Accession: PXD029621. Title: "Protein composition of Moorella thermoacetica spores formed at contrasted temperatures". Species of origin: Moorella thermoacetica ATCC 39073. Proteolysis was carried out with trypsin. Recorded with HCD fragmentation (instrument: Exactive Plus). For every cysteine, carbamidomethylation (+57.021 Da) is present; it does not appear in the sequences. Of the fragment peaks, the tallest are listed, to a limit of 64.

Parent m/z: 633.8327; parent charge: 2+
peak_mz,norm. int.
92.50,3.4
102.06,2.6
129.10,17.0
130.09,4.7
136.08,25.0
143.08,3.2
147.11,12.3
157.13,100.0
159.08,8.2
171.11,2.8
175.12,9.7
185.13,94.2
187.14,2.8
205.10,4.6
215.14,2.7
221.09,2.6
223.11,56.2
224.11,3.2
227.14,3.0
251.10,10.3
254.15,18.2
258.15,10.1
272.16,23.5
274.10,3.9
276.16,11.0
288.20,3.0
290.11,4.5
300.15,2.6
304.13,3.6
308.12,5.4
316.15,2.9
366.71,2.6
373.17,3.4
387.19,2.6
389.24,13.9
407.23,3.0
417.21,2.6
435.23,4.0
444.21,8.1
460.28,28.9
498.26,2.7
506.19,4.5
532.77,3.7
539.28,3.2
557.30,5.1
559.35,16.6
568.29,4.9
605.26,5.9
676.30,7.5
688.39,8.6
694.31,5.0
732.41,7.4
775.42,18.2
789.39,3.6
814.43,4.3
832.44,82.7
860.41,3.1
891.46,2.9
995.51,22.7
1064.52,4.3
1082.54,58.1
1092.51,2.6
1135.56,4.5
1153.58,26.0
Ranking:
1. IASYGSEVALEK	almost certain, 99%
Calculated monoisotopic mass: 1265.6503 Da
Precursor mass error: +0.4 ppm
Intensity explained: 88%
Backbone bonds with an ion: 11 of 11
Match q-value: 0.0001
Source protein: Molybdopterin molybdenumtransferase (Moth_0932, Q2RJZ0)
Location: 203-214
Protein's organism: Moorella thermoacetica
Peak assignments: 147.11 -> y1; 276.16 -> y2; 389.24 -> y3; 460.28 -> y4; 559.35 -> y5; 688.39 -> y6; 775.42 -> y7; 832.44 -> y8; 995.51 -> y9; 498.26 -> y9²⁺; 1082.54 -> y10; 1153.58 -> y11; 185.13 -> b2; 272.16 -> b3; 129.10 -> y1-H2O; 130.09 -> y1-NH3; 258.15 -> y2-H2O; 814.43 -> y8-H2O; 1064.52 -> y10-H2O; 532.77 -> y10-H2O²⁺; 1135.56 -> y11-H2O; 568.29 -> y11-H2O²⁺; 254.15 -> b3-H2O; 417.21 -> b4-H2O; 789.39 -> b8-H2O; 860.41 -> b9-H2O; 157.13 -> a2; 159.08 -> int AS; 171.11 -> int VA; 221.09 -> int YG; 223.11 -> int SY-CO; 251.10 -> int SY; 274.10 -> int GSE; 290.11 -> int SYG-H2O; 300.15 -> int EVA; 308.12 -> int SYG; 316.15 -> int SEV; 373.17 -> int GSEV; 387.19 -> int SEVA; 102.06 -> imm. E; 136.08 -> imm. Y